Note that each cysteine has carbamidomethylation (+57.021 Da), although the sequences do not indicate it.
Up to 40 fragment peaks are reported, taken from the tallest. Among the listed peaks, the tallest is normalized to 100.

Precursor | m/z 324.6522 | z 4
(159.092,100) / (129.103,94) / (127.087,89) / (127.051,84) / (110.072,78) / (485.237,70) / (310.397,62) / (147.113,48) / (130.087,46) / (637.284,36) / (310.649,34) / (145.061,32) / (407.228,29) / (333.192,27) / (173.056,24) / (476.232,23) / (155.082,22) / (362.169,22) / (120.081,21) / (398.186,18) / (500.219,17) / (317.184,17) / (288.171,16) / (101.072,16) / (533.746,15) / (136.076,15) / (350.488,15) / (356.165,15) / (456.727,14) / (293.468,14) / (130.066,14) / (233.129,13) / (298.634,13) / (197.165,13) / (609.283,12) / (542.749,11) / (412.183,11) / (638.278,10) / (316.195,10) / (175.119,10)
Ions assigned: 159.092 imm W, 129.103 y_1-H2O, 127.087 a_2, 110.072 imm H, 485.237 y_8++, 310.397 y_11++++, 147.113 y_1, 130.087 y_1-NH3, 310.649 y_11++++ isotope, 145.061 internal GD-CO, 333.192 y_2, 173.056 internal GD, 476.232 y_8-H2O++, 155.082 b_2, 362.169 y_9+++, 533.746 y_9-H2O++, 356.165 b_8++, 456.727 y_7++, 542.749 y_9++
Interpretation: GPGDGGNRDHWK (confidence 99%)
Modifications: none
Chemical formula: C54H78N20O18
Monoisotopic mass: 1294.5803 Da
Precursor error: -0.5 ppm
Bonds covered: 8 of 11
Source protein: Eukaryotic translation initiation factor 4B (EIF4B, P23588)
Precursor neutral mass: 1294.580 Da
Residues the ladder does not order: G6-R8, D9-H10

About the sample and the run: The specimen is from Homo sapiens. The sample: material: cells; extract: HLA class I bound peptides (immunoprecipitation); fraction: SCX fraction 3. Fragment ions were generated by HCD.